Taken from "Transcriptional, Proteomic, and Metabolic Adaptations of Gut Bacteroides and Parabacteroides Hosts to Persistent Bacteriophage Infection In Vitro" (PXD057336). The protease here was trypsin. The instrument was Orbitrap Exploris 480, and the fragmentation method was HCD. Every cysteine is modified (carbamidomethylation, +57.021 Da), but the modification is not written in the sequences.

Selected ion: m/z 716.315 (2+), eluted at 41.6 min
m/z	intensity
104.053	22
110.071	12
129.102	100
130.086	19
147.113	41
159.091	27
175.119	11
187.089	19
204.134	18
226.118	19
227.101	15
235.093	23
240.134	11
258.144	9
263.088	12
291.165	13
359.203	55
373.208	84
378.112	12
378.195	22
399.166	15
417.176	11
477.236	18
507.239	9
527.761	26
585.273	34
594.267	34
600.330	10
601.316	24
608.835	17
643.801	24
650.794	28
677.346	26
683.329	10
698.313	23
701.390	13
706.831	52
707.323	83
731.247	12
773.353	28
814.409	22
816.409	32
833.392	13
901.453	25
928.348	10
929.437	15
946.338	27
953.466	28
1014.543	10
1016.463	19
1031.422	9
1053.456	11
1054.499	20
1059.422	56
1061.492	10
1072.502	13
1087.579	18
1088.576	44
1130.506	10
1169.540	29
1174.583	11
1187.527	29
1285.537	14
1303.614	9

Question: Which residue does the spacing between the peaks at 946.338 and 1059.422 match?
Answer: A difference of 113.084 is observed; it matches leucine or isoleucine (L/I), residue mass 113.084.

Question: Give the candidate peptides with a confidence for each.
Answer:
* MMDTHDTNLPEK (99%)

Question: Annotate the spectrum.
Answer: 147.113 [y1] | 373.208 [y3] | 600.330 [y5] | 816.409 [y7] | 953.466 [y8] | 477.236 [y8 2+] | 527.761 [y9 2+] | 1169.540 [y10] | 585.273 [y10 2+] | 650.794 [y11 2+] | 263.088 [b2] | 378.112 [b3] | 731.247 [b6] | 946.338 [b8] | 1059.422 [b9] | 129.102 [y1-H2O] | 130.086 [y1-NH3] | 258.144 [y2-H2O] | 235.093 [a2] | 1031.422 [a9] | 227.101 [int. PE] | 104.053 [immonium M] | 110.071 [immonium H]
Further peaks fit a co-eluting peptide: ETWLKNQGDPSR/2 at m/z 715.85, with 175.119 [y1] | 359.203 [y3] | 417.176 [b3] | 773.353 [y7] | 901.453 [y8] | 1072.502 [b9]